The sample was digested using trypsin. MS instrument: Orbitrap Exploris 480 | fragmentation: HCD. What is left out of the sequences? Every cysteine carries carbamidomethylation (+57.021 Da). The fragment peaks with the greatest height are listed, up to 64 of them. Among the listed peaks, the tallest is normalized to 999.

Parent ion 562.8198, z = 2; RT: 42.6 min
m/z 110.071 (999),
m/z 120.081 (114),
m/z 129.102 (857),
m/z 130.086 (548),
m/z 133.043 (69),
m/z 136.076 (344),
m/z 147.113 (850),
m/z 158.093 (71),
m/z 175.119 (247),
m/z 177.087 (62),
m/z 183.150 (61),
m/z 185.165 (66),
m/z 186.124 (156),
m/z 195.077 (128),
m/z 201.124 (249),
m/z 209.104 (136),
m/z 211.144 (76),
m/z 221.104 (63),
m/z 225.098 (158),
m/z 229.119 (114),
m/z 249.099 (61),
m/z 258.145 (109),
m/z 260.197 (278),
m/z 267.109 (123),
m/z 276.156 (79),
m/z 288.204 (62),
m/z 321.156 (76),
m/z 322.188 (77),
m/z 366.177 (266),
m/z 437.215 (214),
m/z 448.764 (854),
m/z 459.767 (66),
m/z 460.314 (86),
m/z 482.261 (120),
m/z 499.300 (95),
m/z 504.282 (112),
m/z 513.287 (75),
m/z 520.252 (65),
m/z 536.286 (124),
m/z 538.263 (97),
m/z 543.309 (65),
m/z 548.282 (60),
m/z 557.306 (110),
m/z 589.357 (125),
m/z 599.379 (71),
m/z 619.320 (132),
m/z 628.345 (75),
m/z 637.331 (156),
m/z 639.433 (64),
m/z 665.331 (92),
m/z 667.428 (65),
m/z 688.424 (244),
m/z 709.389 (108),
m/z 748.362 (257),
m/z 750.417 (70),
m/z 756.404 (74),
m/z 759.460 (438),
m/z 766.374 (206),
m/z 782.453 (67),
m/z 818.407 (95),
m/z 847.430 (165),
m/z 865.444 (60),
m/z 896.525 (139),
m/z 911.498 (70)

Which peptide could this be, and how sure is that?
* VEHAVETVIK	firm

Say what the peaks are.
imm(H) (110.07) | y1-H2O (129.10) | y1-NH3 (130.09) | y1 (147.11) | a2 (201.12) | int HA (209.10) | b2 (229.12) | int EH-H2O (249.10) | y2 (260.20) | int EH (267.11) | b3 (366.18) | b4 (437.22) | y8++ (448.76) | y4 (460.31) | y9-H2O++ (504.28) | y9++ (513.29) | b5 (536.29) | y5 (589.36) | a6 (637.33) | b6 (665.33) | y6 (688.42) | b7-H2O (748.36) | y7 (759.46) | b7 (766.37) | b8-H2O (847.43) | b8 (865.44) | y8 (896.53)
Likely interfering peptide: RSALEAQLQEEREK/3 at m/z 562.96, with y2 (276.16) | b5 (557.31) | b6 (628.35) | b7 (756.40) | y6 (818.41)